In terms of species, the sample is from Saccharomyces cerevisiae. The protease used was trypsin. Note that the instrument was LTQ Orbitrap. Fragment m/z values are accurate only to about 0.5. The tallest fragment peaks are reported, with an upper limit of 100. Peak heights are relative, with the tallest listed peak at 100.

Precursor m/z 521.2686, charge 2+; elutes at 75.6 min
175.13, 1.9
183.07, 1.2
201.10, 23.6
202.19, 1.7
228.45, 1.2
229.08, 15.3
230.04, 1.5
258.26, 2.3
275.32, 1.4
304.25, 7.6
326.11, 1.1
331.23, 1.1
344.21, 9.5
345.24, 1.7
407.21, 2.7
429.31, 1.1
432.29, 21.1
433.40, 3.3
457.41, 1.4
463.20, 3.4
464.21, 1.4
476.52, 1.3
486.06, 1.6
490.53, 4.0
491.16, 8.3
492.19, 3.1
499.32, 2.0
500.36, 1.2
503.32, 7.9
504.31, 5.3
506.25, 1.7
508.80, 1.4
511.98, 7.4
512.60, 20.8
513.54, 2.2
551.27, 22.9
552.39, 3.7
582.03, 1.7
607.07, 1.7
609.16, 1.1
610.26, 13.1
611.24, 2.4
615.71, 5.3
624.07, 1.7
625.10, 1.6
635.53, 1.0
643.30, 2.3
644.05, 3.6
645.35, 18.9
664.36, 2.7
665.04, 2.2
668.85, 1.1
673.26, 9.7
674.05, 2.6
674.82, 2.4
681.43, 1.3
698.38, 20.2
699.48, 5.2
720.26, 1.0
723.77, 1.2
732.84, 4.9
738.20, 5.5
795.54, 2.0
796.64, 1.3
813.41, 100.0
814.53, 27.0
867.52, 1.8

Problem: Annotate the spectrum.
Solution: y_4 551.27, y_5 +F 698.38, y_6 +D 813.41, y_6^2 407.21, b_2 +DI 229.08, b_3 +D 344.21, b_4 +F 491.16, y_6-18 795.54, a_2 201.10, a_4 463.20, b_4 isotope 492.19, y_4 isotope 552.39, y_5 isotope 699.48, y_6-18 isotope 796.64, y_6 isotope 814.53

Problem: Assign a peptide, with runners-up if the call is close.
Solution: DIDFLQER(+6.02)
Reliability: very strong
Close rivals: none

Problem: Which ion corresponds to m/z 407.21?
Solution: The ion observed at m/z 407.21 is y_6^2. It represents the last 6 residues (DFLQER), charge 2+.

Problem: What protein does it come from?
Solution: ER-retained PMA1-suppressing protein 1 (EPS1, P40557), residues 312 to 319.

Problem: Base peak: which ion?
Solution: m/z 813.41 is identified as y_6, representing the last 6 residues (DFLQER), charge 1+.